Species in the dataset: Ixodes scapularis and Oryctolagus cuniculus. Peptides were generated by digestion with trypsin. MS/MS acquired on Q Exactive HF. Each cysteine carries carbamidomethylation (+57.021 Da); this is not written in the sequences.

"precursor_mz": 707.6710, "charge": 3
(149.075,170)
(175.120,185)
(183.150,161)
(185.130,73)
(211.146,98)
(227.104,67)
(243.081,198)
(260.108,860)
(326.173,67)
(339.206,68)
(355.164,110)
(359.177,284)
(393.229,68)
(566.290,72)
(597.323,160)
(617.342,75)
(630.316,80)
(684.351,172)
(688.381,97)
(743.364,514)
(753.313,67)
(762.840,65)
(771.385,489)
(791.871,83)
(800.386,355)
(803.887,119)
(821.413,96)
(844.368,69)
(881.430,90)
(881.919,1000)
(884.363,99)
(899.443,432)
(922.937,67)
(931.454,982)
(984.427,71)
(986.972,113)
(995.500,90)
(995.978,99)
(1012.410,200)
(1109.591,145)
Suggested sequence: MQVYNPEQPLQSSGFAFR + a sodium ion in place of a proton (+21.982 Da) (site open) (confidence 90%)
Fragment annotation:
(149.075,170) = none
(175.120,185) = y1
(183.150,161) = int(PL-CO)
(185.130,73) = none
(211.146,98) = int(PL)
(227.104,67) = none
(243.081,198) = b2-NH3
(260.108,860) = b2
(326.173,67) = none
(339.206,68) = int(QPL)
(355.164,110) = none
(359.177,284) = b3
(393.229,68) = y3
(566.290,72) = none
(597.323,160) = y5
(617.342,75) = none
(630.316,80) = none
(684.351,172) = y6
(688.381,97) = none
(743.364,514) = y13++
(753.313,67) = none
(762.840,65) = none
(771.385,489) = y7
(791.871,83) = y14-NH3++
(800.386,355) = y14++
(803.887,119) = none
(821.413,96) = none
(844.368,69) = none
(881.430,90) = y8-H2O
(881.919,1000) = y15++
(884.363,99) = b7
(899.443,432) = y8
(922.937,67) = y16-NH3++
(931.454,982) = y16++
(984.427,71) = none
(986.972,113) = y17-NH3++
(995.500,90) = y9-NH3
(995.978,99) = none
(1012.410,200) = none
(1109.591,145) = y10